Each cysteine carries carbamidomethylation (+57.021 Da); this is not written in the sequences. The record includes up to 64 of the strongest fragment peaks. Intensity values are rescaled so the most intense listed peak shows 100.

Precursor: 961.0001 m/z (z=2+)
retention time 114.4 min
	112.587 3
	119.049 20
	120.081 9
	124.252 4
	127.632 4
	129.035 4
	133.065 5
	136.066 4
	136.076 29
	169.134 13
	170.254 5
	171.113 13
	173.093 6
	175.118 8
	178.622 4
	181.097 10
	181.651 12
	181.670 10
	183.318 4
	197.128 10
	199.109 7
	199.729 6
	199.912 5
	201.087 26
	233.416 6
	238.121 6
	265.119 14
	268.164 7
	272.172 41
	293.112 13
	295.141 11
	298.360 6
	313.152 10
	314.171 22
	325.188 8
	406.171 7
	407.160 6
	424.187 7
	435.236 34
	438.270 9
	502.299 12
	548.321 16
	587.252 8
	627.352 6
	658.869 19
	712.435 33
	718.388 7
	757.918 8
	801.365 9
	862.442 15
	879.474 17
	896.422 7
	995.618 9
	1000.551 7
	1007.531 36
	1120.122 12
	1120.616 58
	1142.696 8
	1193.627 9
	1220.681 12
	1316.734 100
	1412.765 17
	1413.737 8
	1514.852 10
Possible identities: {"YEGGPTPVLQW[+31.9898]LLYPR": "90%"}
Mods: dioxidation on W11 | Calculated monoisotopic mass: 1919.9781 Da | Share of listed intensity explained: 59% | Protein: Carboxylic ester hydrolase LipN (lipN, P95125) | Organism: Mycobacterium tuberculosis | Measured neutral mass: 1919.986 Da
Marked peaks:
175.118 y1
272.172 y2
435.236 y3
548.321 y4
879.474 y6
1007.531 y7
1120.616 y8
1316.734 y10
658.869 y10 2+
1514.852 y12
757.918 y12 2+
293.112 b2
407.160 b4
801.365 b8
862.442 y6-NH3
587.252 b6-H2O
265.119 a2
169.134 int(PV-CO)
171.113 int(PT-CO)
181.097 int(PT-H2O)
197.128 int(PV)
199.109 int(PT)
313.152 int(GGPT)
438.270 int(PVLQ)
136.076 imm Y

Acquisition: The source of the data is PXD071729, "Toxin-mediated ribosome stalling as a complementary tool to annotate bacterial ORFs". Species of origin: Mycobacterium tuberculosis H37Rv. Enzyme used for proteolysis: trypsin. The mass spectrometer was Orbitrap Eclipse.